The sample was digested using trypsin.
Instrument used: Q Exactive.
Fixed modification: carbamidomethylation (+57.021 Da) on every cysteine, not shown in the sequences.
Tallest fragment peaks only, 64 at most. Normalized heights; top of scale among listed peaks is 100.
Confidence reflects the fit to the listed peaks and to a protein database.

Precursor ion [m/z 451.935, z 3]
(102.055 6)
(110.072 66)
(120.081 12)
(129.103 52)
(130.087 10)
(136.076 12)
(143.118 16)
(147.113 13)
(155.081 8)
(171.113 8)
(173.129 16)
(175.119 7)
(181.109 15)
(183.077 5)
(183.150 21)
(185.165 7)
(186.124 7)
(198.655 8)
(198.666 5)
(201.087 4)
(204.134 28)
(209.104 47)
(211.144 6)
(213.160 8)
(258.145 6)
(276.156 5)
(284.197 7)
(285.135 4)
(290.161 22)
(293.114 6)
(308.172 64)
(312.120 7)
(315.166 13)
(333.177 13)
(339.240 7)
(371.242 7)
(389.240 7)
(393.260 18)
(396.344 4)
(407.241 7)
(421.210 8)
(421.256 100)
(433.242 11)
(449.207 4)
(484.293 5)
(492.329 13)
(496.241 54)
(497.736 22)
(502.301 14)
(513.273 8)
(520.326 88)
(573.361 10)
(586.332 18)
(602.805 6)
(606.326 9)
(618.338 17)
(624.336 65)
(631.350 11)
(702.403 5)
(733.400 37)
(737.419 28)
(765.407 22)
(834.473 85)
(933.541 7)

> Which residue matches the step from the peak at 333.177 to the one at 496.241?
The observed gap, 163.064, agrees with the residue mass of tyrosine (Y), 163.063.

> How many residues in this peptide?
Number of residues: 12.

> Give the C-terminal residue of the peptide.
K, lysine.

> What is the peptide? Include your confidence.
HAVIVPIKYEGK [confident, 99%]

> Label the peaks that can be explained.
102.055 = E immonium, 110.072 = H immonium, 129.103 = y1-H2O, 130.087 = y1-NH3, 136.076 = Y immonium, 143.118 = internal AV-CO, 147.113 = y1, 171.113 = internal AV, 181.109 = a2, 183.150 = internal PI-CO, 185.165 = internal VI-CO, 186.124 = y2-H2O, 204.134 = y2, 209.104 = b2, 211.144 = internal PI, 213.160 = internal VI, 284.197 = internal AVI, 290.161 = b3-H2O, 293.114 = internal YE, 308.172 = b3, 315.166 = y3-H2O, 333.177 = y3, 339.240 = internal PIK, 393.260 = a4, 421.210 = internal KYE, 421.256 = b4, 492.329 = a5, 496.241 = y4, 502.301 = internal PIKY, 520.326 = b5, 606.326 = y5-H2O, 624.336 = y5, 631.350 = internal PIKYE, 737.419 = y6, 834.473 = y7, 933.541 = y8

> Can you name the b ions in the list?
b2, b3, b4 and b5.

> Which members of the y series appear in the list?
y1, y2, y3, y4, y5, y6, y7 and y8.

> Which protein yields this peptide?
Proline--tRNA ligase (proS, A0A0B7H3D2, Treponema phagedenis), residues 478 to 489.